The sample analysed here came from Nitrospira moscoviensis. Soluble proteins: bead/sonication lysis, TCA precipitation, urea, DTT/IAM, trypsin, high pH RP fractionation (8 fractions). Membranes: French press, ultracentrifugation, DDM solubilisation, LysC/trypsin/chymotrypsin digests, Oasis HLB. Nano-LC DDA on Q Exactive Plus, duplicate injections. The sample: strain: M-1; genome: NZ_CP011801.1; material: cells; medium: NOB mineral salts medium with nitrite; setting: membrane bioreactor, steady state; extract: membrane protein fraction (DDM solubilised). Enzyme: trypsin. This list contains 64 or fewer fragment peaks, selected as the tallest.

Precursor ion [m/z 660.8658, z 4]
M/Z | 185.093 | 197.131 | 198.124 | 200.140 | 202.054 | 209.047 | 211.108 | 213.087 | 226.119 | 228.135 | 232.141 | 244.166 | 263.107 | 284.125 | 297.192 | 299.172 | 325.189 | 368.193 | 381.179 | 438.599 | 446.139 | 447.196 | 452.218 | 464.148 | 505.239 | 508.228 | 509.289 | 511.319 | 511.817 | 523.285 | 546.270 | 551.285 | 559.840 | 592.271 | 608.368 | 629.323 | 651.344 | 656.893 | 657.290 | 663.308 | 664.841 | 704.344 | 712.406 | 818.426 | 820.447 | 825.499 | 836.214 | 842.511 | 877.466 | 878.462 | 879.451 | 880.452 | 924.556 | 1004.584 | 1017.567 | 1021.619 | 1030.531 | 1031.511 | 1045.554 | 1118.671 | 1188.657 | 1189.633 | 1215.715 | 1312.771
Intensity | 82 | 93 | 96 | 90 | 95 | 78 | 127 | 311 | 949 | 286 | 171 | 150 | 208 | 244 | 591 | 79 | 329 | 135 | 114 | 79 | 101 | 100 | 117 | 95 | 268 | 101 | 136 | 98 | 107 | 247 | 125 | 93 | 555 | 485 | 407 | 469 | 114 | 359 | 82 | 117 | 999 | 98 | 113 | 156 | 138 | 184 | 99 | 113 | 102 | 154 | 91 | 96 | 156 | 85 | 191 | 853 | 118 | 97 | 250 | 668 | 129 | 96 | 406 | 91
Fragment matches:
y2: 244.166
y6: 712.406
y7: 825.499
y9: 1021.619
y9^2: 511.319
y10: 1118.671
y10^2: 559.840
y11: 1215.715
y11^2: 608.368
y12: 1312.771
y12^2: 656.893
b2: 228.135
b3: 299.172
b7: 820.447
b8: 877.466
b10: 1045.554
b10^2: 523.285
b12^2: 629.323
b13^2: 664.841
y9-NH3: 1004.584
b2-NH3: 211.108
a2: 200.140
a10: 1017.567
int. PD-CO: 185.093
int. PV: 197.131
int. PQ-CO: 198.124
int. PD: 213.087
int. PQ: 226.119
int. EGP: 284.125
int. PAPD: 381.179
int. PAPDA: 452.218
y9^2 isotope: 511.817
Sequences that fit:
  VQAVRHEGPAPDAPPPPVISRPQPK (0.99)
Intensity explained: 65%; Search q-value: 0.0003; Species: Nitrospira moscoviensis; Stretches of unproven order: V1-Q2, V4-E7, P9-A10, P11-D12, P17-V18, S20-Q23, P24-K25